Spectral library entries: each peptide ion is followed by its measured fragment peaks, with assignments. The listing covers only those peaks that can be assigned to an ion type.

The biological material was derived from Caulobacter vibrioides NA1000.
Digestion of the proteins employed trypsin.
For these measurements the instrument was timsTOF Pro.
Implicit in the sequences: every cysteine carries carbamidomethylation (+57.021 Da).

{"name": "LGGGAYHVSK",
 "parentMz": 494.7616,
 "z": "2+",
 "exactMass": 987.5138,
 "mz": [333.218, 352.689, 356.195, 381.199, 470.272, 519.258, 628.321, 633.330, 656.311, 704.369, 761.400, 801.398, 818.409, 857.425, 875.436, 988.514],
 "h": [6, 2, 3, 1, 13, 2, 3, 14, 5, 3, 1, 2, 41, 7, 100, 9],
 "ann": ["y3", "y6++", "b5", "y7++", "y4", "b6", "a7", "y5", "b7", "y6", "y7", "y8-NH3", "y8", "y9-H2O", "y9", "parent"]}
Assignment confidence: confident